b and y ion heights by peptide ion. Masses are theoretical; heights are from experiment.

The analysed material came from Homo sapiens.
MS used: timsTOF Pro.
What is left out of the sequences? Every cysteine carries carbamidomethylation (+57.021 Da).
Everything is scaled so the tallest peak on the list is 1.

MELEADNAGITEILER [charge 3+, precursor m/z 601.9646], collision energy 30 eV
417.246;0.66[y3] 503.217;0.27[b4] 530.330;0.60[y4] 574.254;0.48[b5]
651.338;0.38[y12^2+] 659.372;0.32[y5] 689.281;0.45[b6] 760.420;1.00[y6]
803.324;0.23[b7] 873.504;0.32[y7] 874.361;0.56[b8] 930.525;0.19[y8]
1001.563;0.13[y9]

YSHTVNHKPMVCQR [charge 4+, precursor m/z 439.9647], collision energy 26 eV
303.178;0.45[y2] 395.689;0.89[y6^2+] 463.208;0.21[y3] 489.209;1.00[b4]
693.317;0.55[y5] 790.370;0.20[y6] 918.465;0.37[y7]

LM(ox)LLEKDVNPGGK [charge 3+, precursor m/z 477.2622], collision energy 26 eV
261.127;0.52[b2] 261.156;0.46[y3] 358.208;0.93[y4] 374.211;0.43[b3]
430.233;0.86[b7^2+] 472.246;0.23[y9^2+] 472.251;0.49[y5] 528.788;1.00[y10^2+]
585.315;0.77[b10^2+] 585.330;0.47[y11^2+] 658.848;0.41[y12^2+] 686.347;0.33[y7]
814.442;0.48[y8] 859.459;0.39[b7] 943.484;0.24[y9]

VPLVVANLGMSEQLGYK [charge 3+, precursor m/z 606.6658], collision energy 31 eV
310.213;0.43[b3] 367.198;0.36[y3] 369.195;0.19[y6^2+] 409.281;0.41[b4]
478.231;0.76[y8^2+] 480.282;0.87[y4] 508.349;0.87[b5] 579.386;0.66[b6]
608.340;0.58[y5] 693.429;0.52[b7] 737.383;1.00[y6] 806.513;0.34[b8]
824.415;0.53[y7] 863.535;0.33[b9] 955.455;0.52[y8] 994.575;0.07[b10]
1012.477;0.52[y9] 1125.561;0.36[y10]

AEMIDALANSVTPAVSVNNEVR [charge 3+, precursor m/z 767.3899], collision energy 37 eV
332.127;0.42[b3] 542.791;0.71[y10^2+] 560.238;0.31[b5] 631.276;1.00[b6]
631.316;0.59[y5] 730.384;0.66[y6] 744.360;0.45[b7] 815.397;0.57[b8]
817.416;0.61[y7] 916.485;0.84[y8] 929.440;0.45[b9] 987.522;0.38[y9]
1016.472;0.27[b10] 1084.575;0.15[y10] 1115.540;0.43[b11] 1185.622;0.34[y11]

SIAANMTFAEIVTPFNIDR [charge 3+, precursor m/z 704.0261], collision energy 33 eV
201.123;0.07[b2] 272.160;0.06[b3] 290.146;0.06[y2] 343.198;0.07[b4]
381.201;0.29[y6^2+] 403.230;0.07[y3] 431.725;0.11[y7^2+] 457.241;0.09[b5]
517.273;0.15[y4] 588.281;0.06[b6] 602.322;0.01[y10^2+] 637.841;0.07[y11^2+]
664.341;0.19[y5] 689.329;0.05[b7] 761.394;1.00[y6] 827.419;0.03[y14^2+]
836.397;0.05[b8] 862.442;0.52[y7] 884.440;0.01[y15^2+] 907.434;0.05[b9]
955.477;0.04[y17^2+] 961.510;0.23[y8] 1036.477;0.06[b10] 1074.594;0.08[y9]
1149.561;0.02[b11] 1203.637;0.01[y10] 1274.674;0.08[y11] 1421.742;0.01[y12]